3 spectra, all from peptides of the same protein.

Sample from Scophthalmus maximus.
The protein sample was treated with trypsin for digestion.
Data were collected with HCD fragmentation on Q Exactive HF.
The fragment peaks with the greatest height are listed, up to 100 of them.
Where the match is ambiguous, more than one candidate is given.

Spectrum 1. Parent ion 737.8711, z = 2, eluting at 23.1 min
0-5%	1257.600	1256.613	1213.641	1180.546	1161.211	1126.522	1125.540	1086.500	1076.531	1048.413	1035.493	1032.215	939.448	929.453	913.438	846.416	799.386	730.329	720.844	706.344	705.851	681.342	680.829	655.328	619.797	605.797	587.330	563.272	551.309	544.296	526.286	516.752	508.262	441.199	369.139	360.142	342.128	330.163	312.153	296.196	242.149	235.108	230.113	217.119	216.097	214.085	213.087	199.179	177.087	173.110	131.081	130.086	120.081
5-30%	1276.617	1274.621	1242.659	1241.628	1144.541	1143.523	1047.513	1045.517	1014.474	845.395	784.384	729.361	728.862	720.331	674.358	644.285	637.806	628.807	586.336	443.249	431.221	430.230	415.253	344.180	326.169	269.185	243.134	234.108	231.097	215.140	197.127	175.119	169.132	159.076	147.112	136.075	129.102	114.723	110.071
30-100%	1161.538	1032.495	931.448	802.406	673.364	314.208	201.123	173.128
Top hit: SLLETEESRPVGTG
ID confidence: 0.99
Explained peaks: 159.076 y2-H2O, 169.132 int(PV-CO), 173.128 a2, 177.087 y2, 197.127 int(PV), 201.123 b2, 213.087 int(ET-H2O), 215.140 int(LE-CO), 216.097 y3-H2O, 231.097 int(ET), 234.108 y3, 243.134 int(LE), 296.196 b3-H2O, 314.208 b3, 326.169 int(LET-H2O), 342.128 int(ETE-H2O), 344.180 int(LET), 360.142 int(ETE), 415.253 a4, 430.230 y5, 443.249 b4, 516.752 y10^2, 526.286 b5-H2O, 544.296 b5, 563.272 b10-NH3^2, 586.336 y6, 628.807 y12-H2O^2, 655.328 b6-H2O, 673.364 y7, 728.862 precursor-H2O^2, 729.361 precursor-NH3^2, 802.406 y8, 913.438 y9-H2O, 931.448 y9, 1032.495 y10, 1045.517 b9, 1125.540 b10-NH3, 1143.523 y11-H2O, 1161.538 y11, 1213.641 a11, 1241.628 b11, 1256.613 y12-H2O, 1257.600 y12-NH3, 1274.621 y12

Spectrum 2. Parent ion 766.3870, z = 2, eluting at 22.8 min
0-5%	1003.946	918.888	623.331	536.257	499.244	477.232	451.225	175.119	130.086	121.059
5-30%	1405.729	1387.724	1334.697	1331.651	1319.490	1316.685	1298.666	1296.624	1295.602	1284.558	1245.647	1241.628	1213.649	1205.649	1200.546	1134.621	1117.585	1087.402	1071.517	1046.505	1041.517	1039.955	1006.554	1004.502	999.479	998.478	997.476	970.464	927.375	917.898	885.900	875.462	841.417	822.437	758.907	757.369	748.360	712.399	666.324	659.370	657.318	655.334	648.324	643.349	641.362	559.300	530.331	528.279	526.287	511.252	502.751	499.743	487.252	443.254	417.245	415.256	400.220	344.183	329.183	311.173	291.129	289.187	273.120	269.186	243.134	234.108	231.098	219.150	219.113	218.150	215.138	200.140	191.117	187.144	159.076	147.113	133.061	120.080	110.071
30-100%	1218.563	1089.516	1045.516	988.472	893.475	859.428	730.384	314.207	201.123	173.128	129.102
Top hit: SLLETEESRPVGTGG
ID confidence: 0.99
Explained peaks: 133.061 y2, 159.076 int(GT), 173.128 a2, 201.123 b2, 215.138 int(LE-CO), 231.098 int(ET), 234.108 y3, 243.134 int(LE), 273.120 y4-H2O, 291.129 y4, 314.207 b3, 344.183 int(LET), 415.256 a4, 443.254 b4, 487.252 y6, 526.287 b5-H2O, 536.257 y11-H2O^2, 643.349 y7, 655.334 b6-H2O, 657.318 y13-H2O^2, 666.324 y13^2, 730.384 y8, 757.369 precursor-H2O^2, 841.417 y9-H2O, 859.428 y9, 970.464 y10-H2O, 988.472 y10, 1045.516 b9, 1071.517 y11-H2O, 1089.516 y11, 1200.546 y12-H2O, 1213.649 a11, 1218.563 y12, 1241.628 b11, 1298.666 b12, 1331.651 y13

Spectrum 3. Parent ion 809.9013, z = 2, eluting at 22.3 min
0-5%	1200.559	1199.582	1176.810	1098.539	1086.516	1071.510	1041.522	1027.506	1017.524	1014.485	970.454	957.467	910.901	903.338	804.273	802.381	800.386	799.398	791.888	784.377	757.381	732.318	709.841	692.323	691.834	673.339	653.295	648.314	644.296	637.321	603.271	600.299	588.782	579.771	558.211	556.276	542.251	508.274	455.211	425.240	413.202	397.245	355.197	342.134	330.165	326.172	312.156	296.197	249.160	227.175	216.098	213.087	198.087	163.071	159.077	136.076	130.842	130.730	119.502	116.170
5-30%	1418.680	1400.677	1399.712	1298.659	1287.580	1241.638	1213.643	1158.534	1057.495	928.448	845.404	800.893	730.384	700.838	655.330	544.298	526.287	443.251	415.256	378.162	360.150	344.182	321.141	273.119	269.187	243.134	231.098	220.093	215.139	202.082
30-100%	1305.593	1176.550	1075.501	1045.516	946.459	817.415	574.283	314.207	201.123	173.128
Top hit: SLLETEESRPVGTGGS
ID confidence: 0.99
Explained peaks: 159.077 int(GT), 163.071 y2, 173.128 a2, 198.087 int(GTG-H2O), 201.123 b2, 202.082 y3-H2O, 213.087 int(ET-H2O), 215.139 int(LE-CO), 216.098 int(GTG), 220.093 y3, 227.175 int(LL), 231.098 int(ET), 243.134 int(LE), 273.119 int(GTGG), 296.197 b3-H2O, 314.207 b3, 321.141 y4, 326.172 int(LET-H2O), 344.182 int(LET), 355.197 int(PVGT), 360.150 y5-H2O, 378.162 y5, 415.256 a4, 425.240 b4-H2O, 443.251 b4, 526.287 b5-H2O, 544.298 b5, 556.276 y7-H2O, 574.283 y7, 579.771 y12-H2O^2, 588.782 y12^2, 644.296 y13-H2O^2, 653.295 y13^2, 655.330 b6-H2O, 673.339 b6, 700.838 y14-H2O^2, 709.841 y14^2, 730.384 y8, 757.381 b15^2, 784.377 b7-H2O, 800.386 y9-NH3, 800.893 precursor-H2O^2, 802.381 b7, 817.415 y9, 928.448 y10-H2O, 946.459 y10, 1017.524 a9, 1027.506 b9-H2O, 1045.516 b9, 1057.495 y11-H2O, 1075.501 y11, 1158.534 y12-H2O, 1176.550 y12, 1213.643 a11, 1241.638 b11, 1287.580 y13-H2O, 1298.659 b12, 1305.593 y13, 1399.712 b13, 1400.677 y14-H2O, 1418.680 y14

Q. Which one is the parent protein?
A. Keratin 93 (krt94, A0A6A4SY98).

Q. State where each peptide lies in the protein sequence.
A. SLLETEESRPVGTG (382-395), SLLETEESRPVGTGG (382-396), SLLETEESRPVGTGGS (382-397).

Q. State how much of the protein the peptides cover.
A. 16 of 410 residues, which is 4%.